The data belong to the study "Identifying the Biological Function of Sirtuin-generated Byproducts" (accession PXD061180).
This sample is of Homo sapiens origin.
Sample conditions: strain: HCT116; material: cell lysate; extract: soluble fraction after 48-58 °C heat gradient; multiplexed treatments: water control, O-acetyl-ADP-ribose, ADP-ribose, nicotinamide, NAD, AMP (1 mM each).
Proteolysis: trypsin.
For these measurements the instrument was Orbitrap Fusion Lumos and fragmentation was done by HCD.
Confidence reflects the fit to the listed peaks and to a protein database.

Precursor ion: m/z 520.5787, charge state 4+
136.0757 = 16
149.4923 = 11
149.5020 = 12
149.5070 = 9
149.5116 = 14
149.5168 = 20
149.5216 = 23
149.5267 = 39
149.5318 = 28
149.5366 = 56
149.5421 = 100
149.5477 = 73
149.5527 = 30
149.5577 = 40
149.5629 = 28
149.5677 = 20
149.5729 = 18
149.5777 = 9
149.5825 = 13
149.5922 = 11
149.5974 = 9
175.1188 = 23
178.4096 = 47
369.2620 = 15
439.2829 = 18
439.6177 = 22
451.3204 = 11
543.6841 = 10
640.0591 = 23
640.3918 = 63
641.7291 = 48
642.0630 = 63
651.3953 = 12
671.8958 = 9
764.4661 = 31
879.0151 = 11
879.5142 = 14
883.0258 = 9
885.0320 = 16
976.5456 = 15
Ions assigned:
| m/z | ion |
|---|---|
| 175.1188 | y_1 +R |
| 764.4661 | y_6 |
| 976.5456 | y_8 +PD |
| 671.8958 | y_11 2+ +PLR |
| 369.2620 | b_1 2+ +[TMTpro]-K[TMTpro] |
| 439.2829 | b_6 3+ |
| 543.6841 | b_9 3+ +SLI |
| 136.0757 | Imm-Y |
| 439.6177 | b_6 3+ iso1 |
Match: [TMTpro]-K[TMTpro]PLRPDSLIIYR
Estimated confidence: 90%
Mods: a TMTpro tag on the N-terminus and a TMTpro tag on K1
Formula: C84[13C]14H165N21[15N]4O23